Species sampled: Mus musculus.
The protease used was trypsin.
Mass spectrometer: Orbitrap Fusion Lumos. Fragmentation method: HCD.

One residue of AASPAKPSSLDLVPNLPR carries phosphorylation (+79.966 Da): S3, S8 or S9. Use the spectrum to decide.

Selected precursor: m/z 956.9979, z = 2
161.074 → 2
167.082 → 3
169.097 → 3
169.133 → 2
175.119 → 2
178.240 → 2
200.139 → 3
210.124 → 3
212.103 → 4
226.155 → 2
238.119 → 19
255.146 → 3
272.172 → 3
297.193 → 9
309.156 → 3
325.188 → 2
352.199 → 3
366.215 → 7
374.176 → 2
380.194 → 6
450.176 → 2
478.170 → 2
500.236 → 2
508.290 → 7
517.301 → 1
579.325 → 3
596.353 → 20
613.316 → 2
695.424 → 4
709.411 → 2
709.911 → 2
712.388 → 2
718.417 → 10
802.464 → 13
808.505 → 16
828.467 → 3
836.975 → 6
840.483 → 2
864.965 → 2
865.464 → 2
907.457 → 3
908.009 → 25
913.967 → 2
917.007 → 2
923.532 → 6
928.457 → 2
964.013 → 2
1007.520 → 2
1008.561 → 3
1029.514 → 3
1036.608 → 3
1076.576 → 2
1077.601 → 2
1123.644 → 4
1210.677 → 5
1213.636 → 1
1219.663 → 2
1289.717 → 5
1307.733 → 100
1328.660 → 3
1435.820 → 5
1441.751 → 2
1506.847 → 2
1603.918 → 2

The ions y13²⁺ at 718.417, y15²⁺ at 802.464 and y12 at 1307.733 fit S3 and not S8. A modification at S3 accounts for y13²⁺ at 718.417, y15²⁺ at 802.464 and y12 at 1307.733, whereas one at S9 does not. The modification is located at S3, i.e. AAS(+79.97)PAKPSSLDLVPNLPR.

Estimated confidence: confident
Assigned peaks: internal PA 169.10 | y1 175.12 | internal AK 200.14 | b3-H3PO4 212.10 | internal KP 226.16 | y2-NH3 255.15 | y2 272.17 | internal PAK 297.19 | b4-H3PO4 309.16 | internal PNL 325.19 | b5-H3PO4 380.19 | a5 450.18 | b5 478.17 | internal PSSLD 500.24 | b6-H3PO4 508.29 | y5-NH3 579.33 | y5 596.35 | internal PSSLDL 613.32 | y6 695.42 | y13-H2O²⁺ 709.41 | y13-NH3²⁺ 709.91 | y13²⁺ 718.42 | y15²⁺ 802.46 | y7 808.51 | y16-H3PO4²⁺ 836.98 | precursor-H3PO4²⁺ 908.01 | y8 923.53 | b11-H3PO4 1007.52 | y9 1036.61 | y10 1123.64 | y11 1210.68 | b13-H3PO4 1219.66 | y12-H2O 1289.72 | y12 1307.73 | y13 1435.82 | y15 1603.92